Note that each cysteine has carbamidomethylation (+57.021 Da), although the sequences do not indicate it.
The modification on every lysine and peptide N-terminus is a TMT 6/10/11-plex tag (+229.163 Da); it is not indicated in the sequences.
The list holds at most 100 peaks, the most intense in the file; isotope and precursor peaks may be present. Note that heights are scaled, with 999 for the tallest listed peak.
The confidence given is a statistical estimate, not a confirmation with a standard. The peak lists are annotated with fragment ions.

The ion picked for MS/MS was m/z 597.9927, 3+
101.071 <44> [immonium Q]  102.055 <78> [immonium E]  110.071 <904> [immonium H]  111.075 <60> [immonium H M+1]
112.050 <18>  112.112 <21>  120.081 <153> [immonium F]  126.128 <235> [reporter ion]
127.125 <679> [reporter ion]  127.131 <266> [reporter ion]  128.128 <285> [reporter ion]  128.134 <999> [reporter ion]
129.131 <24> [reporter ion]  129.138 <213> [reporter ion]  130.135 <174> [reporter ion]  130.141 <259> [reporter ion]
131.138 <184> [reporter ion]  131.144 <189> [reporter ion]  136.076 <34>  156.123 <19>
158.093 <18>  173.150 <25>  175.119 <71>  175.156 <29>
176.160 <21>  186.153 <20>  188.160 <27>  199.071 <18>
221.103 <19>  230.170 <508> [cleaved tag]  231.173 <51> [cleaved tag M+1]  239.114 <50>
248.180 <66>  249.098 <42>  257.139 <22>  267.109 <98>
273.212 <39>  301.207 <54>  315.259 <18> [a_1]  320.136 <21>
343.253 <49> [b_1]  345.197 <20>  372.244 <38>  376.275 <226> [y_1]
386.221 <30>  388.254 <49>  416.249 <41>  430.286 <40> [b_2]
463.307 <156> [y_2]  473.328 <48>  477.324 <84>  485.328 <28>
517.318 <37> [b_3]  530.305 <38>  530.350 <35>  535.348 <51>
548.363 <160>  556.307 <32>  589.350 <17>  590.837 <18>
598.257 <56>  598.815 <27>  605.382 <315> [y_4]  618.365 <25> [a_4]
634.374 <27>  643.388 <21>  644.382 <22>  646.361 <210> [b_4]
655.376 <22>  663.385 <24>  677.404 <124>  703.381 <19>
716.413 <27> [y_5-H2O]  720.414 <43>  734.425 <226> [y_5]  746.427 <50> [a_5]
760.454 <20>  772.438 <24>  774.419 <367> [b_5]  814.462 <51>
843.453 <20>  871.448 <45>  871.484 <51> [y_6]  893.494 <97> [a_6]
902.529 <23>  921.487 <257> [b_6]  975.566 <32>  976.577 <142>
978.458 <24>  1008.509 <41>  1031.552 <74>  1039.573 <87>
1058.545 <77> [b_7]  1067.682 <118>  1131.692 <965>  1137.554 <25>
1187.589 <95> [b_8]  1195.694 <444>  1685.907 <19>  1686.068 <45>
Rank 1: LSSEQFHEAASK, very high, 99%
Modified residues: only the fixed ones
Molecular formula: C73[13C]8H128N18[15N]2O25
Calculated mass: 1790.9569 Da
Precursor error: -0.3 ppm
Matched intensity: 66%
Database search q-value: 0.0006
Protein: MICOS complex subunit MIC25 (CHCHD6, Q9BRQ6)
Location: 172-183
Species: Homo sapiens
Observed mass: 1790.956 Da
Order not shown by the fragments: none

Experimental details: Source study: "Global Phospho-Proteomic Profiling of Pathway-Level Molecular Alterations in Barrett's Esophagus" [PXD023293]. Taxonomy: Homo sapiens. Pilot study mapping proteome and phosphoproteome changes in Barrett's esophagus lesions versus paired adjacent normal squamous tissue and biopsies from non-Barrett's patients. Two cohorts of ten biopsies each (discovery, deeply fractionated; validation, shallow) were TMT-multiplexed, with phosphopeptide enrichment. Conditions of this sample: material: esophageal biopsy; multiplexed: Barrett's esophagus, paired adjacent normal and non-Barrett's control biopsies. Proteins were digested with trypsin. The peptides were measured on Q Exactive HF-X. Note that fragments of known charge are reported as if singly charged.